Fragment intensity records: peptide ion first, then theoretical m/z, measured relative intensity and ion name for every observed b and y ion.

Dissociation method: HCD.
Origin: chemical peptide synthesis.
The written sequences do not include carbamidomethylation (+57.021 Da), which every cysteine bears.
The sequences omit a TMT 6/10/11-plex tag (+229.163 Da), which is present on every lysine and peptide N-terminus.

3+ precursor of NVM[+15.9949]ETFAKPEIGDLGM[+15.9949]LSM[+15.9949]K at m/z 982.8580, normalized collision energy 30
344.213, 23 (b1);
376.276, 23 (y1);
443.282, 23 (b2);
523.311, 8 (y2);
610.343, 15 (y3);
698.389, 100 (b8^2+);
719.360, 8 (b4);
723.427, 8 (y4);
776.402, 8 (y12^2+);
811.437, 38 (b10^2+);
867.979, 31 (b11^2+);
896.489, 15 (b12^2+);
927.484, 15 (y6);
954.003, 77 (b13^2+);
955.031, 38 (y13^2+);
1010.545, 23 (b14^2+);
1038.513, 8 (b7);
1039.056, 8 (b15^2+);
1040.568, 23 (y7);
1114.607, 8 (y16^2+);
1212.617, 15 (y9);
1325.701, 8 (y10);
1551.796, 15 (y12)

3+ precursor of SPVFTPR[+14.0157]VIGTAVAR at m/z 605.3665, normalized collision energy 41
175.119, 100 (y1);
246.156, 8 (y2);
317.202, 66 (b1);
414.255, 3 (b2);
416.262, 6 (y4);
513.323, 52 (b3);
514.808, 6 (b7^2+);
517.309, 6 (y5);
527.330, 13 (y10^2+);
564.342, 2 (b8^2+);
574.331, 38 (y6);
577.854, 3 (y11^2+);
649.395, 5 (b10^2+);
651.388, 5 (y12^2+);
660.392, 33 (b4);
687.415, 35 (y7);
699.919, 16 (b11^2+);
700.922, 5 (y13^2+);
735.438, 27 (b12^2+);
749.449, 22 (y14^2+);
761.440, 22 (b5);
784.972, 10 (b13^2+);
786.483, 26 (y8);
820.490, 9 (b14^2+);
858.492, 1 (b6)

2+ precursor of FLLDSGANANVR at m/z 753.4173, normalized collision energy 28
175.119, 38 (y1);
274.187, 8 (y2);
377.239, 73 (b1);
388.230, 3 (y3);
459.267, 6 (y4);
490.323, 51 (b2);
573.310, 5 (y5);
603.407, 26 (b3);
644.347, 3 (y6);
701.369, 10 (y7);
718.434, 94 (b4);
788.401, 100 (y8);
805.466, 7 (b5);
862.487, 6 (b6);
903.428, 22 (y9);
933.524, 4 (b7);
1016.512, 11 (y10);
1047.567, 3 (b8);
1129.596, 10 (y11);
1232.647, 3 (b10);
1331.716, 5 (b11)